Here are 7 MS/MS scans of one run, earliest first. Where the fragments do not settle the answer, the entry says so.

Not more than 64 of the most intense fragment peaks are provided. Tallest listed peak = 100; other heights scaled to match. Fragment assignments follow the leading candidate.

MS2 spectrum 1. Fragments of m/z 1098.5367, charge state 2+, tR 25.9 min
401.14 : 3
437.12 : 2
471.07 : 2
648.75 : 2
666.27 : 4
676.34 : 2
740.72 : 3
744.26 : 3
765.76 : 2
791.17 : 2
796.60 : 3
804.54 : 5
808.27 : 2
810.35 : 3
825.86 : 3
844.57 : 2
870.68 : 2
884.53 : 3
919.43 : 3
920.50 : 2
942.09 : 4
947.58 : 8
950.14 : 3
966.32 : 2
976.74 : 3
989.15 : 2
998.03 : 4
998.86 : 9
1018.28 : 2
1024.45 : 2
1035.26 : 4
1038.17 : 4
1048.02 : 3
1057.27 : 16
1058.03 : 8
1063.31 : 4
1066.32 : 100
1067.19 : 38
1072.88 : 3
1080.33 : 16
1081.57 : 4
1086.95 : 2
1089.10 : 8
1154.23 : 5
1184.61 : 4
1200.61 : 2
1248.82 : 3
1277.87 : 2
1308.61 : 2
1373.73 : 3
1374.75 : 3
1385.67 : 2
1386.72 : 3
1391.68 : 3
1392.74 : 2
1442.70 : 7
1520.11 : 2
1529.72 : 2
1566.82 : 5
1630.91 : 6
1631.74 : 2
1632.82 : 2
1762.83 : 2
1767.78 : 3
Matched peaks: 804.54 -> y6 | 1442.70 -> y13 | 1529.72 -> y14 +S | 1767.78 -> y16 +HT | 884.53 -> y16++ | 998.03 -> y18++ +NI | 666.27 -> b6 | 810.35 -> b8 +SG | 947.58 -> b9 +H | 1391.68 -> b14 | 1373.73 -> b14-H2O | 1374.75 -> b14-NH3 | 1089.10 -> p-H2O++ | 1392.74 -> b14 13C
Proposed peptide: ISNIHTSGHGSQGDQQLM[+15.9949]LR as its M+1 isotope
ID confidence: confident
Molecular formula: C89H147N31O32S
Monoisotopic mass: 2194.0549 Da
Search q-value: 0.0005
Protein: Ribonuclease J 1 (rnj1, Q99V09)

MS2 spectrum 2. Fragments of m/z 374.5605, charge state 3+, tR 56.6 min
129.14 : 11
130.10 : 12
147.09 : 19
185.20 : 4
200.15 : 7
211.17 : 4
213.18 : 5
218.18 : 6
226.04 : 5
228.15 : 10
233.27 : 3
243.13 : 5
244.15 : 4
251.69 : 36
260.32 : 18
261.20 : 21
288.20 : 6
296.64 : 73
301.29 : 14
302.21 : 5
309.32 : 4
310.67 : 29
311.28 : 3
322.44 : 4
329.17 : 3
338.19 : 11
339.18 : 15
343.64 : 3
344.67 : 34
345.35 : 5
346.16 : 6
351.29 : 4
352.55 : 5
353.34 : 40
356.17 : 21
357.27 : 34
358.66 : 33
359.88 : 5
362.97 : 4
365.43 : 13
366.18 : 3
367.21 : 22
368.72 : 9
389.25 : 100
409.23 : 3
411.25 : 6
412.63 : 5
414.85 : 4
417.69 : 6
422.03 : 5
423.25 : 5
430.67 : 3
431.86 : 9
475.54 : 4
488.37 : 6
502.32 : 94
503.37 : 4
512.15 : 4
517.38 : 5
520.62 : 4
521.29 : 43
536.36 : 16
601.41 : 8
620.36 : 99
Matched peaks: 147.09 -> y1 +K | 260.32 -> y2 +I | 389.25 -> y3 +E | 502.32 -> y4 +I | 251.69 -> y4++ | 601.41 -> y5 +V | 301.29 -> y5++ | 414.85 -> y7++ +IN | 521.29 -> b4 | 261.20 -> b4++ | 620.36 -> b5 +V | 310.67 -> b5++ | 367.21 -> b6++ +I | 431.86 -> b7++ +E | 130.10 -> y1-NH3 | 129.14 -> a1 or y1-H2O | 368.72 -> p-H2O+++ | 503.37 -> y4 13C
Proposed peptide: [+57.0215]-VHINVIEIK
ID confidence: leaning
Could also be: VH[+57.0215]INVIEIK, doubtful
Too few site-determining ions to place the modification firmly.
Protein: Small ribosomal subunit protein uS3 (rpsC, A6QJ86)

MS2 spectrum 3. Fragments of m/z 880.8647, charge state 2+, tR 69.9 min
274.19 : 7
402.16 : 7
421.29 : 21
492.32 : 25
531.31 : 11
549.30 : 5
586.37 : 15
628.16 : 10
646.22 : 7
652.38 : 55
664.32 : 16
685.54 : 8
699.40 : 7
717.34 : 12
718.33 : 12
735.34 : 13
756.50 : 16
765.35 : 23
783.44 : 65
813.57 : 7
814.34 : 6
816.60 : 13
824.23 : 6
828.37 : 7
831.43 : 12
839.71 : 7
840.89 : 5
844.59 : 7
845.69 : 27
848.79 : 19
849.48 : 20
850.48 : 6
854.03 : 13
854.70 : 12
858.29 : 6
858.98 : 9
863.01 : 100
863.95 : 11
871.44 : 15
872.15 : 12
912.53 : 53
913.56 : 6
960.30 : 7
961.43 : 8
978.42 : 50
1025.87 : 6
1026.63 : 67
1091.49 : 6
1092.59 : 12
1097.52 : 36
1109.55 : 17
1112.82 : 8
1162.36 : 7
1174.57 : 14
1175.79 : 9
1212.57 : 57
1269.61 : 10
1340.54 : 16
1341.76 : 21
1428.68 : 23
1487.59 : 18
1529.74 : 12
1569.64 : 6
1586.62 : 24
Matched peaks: 274.19 -> y2 +VR | 421.29 -> y3 +F | 492.32 -> y4 +A | 652.38 -> y5 +C[+57.0215] | 783.44 -> y6 +M | 912.53 -> y7 +E | 1026.63 -> y8 +N | 1097.52 -> y9 +A | 1212.57 -> y10 +D | 1341.76 -> y11 +E | 1428.68 -> y12 +S | 1529.74 -> y13 +T | 549.30 -> b5 | 664.32 -> b6 +D | 735.34 -> b7 +A | 849.48 -> b8 +N | 978.42 -> b9 +E | 1109.55 -> b10 +M | 1269.61 -> b11 +C[+57.0215] | 1340.54 -> b12 +A | 1487.59 -> b13 +F | 1586.62 -> b14 +V | 756.50 -> y13-H2O++ | 402.16 -> b4-H2O | 531.31 -> b5-H2O | 646.22 -> b6-H2O | 717.34 -> b7-H2O | 831.43 -> b8-H2O | 960.30 -> b9-H2O | 961.43 -> b9-NH3 | 1091.49 -> b10-H2O | 1569.64 -> b14-NH3 | 765.35 -> y13++ or y6-H2O | 872.15 -> p-H2O++ | 850.48 -> b8 13C | 913.56 -> y7 13C
Proposed peptide: [+57.0215]-SSTSEDANEMC[+57.0215]AFVR
ID confidence: leaning

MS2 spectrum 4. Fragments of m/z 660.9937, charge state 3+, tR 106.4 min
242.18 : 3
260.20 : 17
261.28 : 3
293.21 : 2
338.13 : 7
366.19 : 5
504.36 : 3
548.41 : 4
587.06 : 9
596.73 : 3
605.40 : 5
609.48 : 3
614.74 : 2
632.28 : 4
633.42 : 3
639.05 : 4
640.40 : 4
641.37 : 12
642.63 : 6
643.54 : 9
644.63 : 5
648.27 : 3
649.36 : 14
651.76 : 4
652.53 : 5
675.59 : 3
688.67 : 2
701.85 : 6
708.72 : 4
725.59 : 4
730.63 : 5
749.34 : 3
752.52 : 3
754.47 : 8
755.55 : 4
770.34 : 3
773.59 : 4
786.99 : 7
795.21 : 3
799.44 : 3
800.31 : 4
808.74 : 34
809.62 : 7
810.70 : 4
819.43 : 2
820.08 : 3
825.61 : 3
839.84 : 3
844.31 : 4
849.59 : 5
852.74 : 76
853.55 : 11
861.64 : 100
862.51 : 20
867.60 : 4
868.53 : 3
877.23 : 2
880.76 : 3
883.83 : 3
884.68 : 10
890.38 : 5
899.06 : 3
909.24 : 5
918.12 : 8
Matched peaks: 260.20 -> y2 +LK | 641.37 -> y5 +HED | 754.47 -> y6 +L | 867.60 -> y7 +L | 587.06 -> y10++ +FAS | 808.74 -> y14++ | 366.19 -> b2 +W[+15.9949]Y | 861.64 -> b14++ | 852.74 -> b14-H2O++ | 755.55 -> y6 13C | 868.53 -> y7 13C
Proposed peptide: W[+15.9949]YAEKDFASLLHEDLK
ID confidence: fairly confident
Molecular formula: C92H133N21O28
Monoisotopic mass: 1979.9629 Da
Mass error: -1.8 ppm
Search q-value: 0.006
Protein: Small ribosomal subunit protein uS3 (rpsC, A6QJ86)

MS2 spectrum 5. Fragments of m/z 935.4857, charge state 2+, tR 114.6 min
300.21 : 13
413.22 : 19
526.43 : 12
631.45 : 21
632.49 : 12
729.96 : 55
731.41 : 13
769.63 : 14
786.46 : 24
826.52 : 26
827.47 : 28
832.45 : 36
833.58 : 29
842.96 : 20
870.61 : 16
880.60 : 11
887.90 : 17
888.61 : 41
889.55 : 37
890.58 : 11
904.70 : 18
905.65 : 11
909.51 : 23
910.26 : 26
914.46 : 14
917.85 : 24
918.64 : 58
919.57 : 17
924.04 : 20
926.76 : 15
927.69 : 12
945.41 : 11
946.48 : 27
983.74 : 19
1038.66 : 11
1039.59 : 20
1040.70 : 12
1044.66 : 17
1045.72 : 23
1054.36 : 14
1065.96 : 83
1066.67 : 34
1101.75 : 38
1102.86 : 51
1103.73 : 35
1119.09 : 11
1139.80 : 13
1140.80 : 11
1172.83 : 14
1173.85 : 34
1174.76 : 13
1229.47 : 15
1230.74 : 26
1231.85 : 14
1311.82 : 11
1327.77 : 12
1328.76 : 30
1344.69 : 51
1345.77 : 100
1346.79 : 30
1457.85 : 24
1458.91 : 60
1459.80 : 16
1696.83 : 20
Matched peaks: none made
Proposed peptide: no peptide assigned

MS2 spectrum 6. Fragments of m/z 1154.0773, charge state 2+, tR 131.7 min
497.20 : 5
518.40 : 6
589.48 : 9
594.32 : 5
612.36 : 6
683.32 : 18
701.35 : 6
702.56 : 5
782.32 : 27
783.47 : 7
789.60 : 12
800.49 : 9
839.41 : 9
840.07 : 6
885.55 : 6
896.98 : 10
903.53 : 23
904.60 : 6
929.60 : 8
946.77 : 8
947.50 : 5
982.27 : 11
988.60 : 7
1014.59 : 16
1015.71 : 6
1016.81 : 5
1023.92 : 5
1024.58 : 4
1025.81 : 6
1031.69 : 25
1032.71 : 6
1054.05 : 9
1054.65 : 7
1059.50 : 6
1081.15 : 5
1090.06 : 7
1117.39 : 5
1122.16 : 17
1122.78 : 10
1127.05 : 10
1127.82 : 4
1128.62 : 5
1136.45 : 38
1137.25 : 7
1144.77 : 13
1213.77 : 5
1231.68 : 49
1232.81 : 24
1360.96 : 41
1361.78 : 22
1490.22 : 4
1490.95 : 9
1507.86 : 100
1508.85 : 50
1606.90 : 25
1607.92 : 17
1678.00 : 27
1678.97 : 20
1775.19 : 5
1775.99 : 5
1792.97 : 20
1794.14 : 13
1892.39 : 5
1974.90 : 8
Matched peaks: 518.40 -> y4 | 589.48 -> y5 +A | 789.60 -> y7 +SL | 903.53 -> y8 +N | 1031.69 -> y9 +Q | 1144.77 -> y10 +I | 1231.68 -> y11 +S | 1360.96 -> y12 +E | 1507.86 -> y13 +F | 1606.90 -> y14 +V | 1678.00 -> y15 +A | 839.41 -> y15++ | 1792.97 -> y16 +D | 896.98 -> y16++ | 946.77 -> y17++ +V | 982.27 -> y18++ +A | 1025.81 -> y19++ +S | 1054.05 -> y20++ +G | 701.35 -> b8 | 800.49 -> b9 +V | 947.50 -> b10 +F | 885.55 -> y8-H2O | 1014.59 -> y9-NH3 | 1213.77 -> y11-H2O | 497.20 -> b6-H2O | 612.36 -> b7-H2O | 683.32 -> b8-H2O | 782.32 -> b9-H2O | 929.60 -> b10-H2O | 904.60 -> y8 13C | 1015.71 -> y9-NH3 13C | 1032.71 -> y9 13C | 1232.81 -> y11 13C | 1361.78 -> y12 13C | 1508.85 -> y13 13C | 1607.92 -> y14 13C | 1678.97 -> y15 13C | 1794.14 -> y16 13C
Proposed peptide: EAGSAVDAVFESIQNSLAK[+57.0215]GEK
ID confidence: tentative
Could also be: EAGSAVDAVFESIQNSLAKGE[+57.0215]K, doubtful
Too few site-determining ions to place the modification firmly.

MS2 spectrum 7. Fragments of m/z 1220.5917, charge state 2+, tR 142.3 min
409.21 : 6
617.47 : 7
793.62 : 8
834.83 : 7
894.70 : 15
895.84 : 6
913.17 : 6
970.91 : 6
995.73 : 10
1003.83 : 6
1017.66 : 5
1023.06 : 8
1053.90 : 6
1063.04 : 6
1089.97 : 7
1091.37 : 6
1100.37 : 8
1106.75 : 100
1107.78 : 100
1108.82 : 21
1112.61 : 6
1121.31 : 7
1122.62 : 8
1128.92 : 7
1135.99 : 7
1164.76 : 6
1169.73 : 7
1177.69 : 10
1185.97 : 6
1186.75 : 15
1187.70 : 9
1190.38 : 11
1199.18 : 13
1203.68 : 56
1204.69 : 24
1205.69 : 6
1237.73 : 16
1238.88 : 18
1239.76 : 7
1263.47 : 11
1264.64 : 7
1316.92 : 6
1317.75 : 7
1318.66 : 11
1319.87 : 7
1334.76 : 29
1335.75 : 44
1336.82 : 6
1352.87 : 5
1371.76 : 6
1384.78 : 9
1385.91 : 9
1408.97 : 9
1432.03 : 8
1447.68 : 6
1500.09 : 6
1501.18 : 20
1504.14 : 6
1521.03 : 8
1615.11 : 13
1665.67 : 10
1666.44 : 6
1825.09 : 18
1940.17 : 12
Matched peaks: 409.21 -> y3 +AYR | 793.62 -> y7 | 894.70 -> y8 +T | 1106.75 -> y10 +PD | 1237.73 -> y11 +M | 1384.78 -> y12 +F | 1203.68 -> b10 | 1334.76 -> b11 +M | 1186.75 -> b10-NH3 | 1317.75 -> b11-NH3 | 895.84 -> y8 13C | 1187.70 -> b10-NH3 13C | 1204.69 -> b10 13C | 1385.91 -> y12 13C
Proposed peptide: [+57.0215]-ITTEDPLNDFMPDTGTIIAYR
ID confidence: tentative
Could also be: ITTED[+57.0215]PLNDFMPDTGTIIAYR, doubtful; ITTE[+57.0215]DPLNDFMPDTGTIIAYR, doubtful
Too few site-determining ions to place the modification firmly.

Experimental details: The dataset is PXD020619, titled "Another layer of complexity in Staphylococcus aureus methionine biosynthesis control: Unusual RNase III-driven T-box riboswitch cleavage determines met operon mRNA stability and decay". The sample is from Staphylococcus aureus subsp. aureus str. Newman. Sample conditions: strain: Newman; material: cells; medium: chemically defined medium without methionine; treatment: methionine addition after methionine deprivation; dose: 10 mM methionine; time: 60 min after methionine addition; method: Orbitrap Elite, label-free. The protease here was trypsin. The experiment used CID for fragmentation. Fragment masses are of low resolution, good to about 0.5 m/z.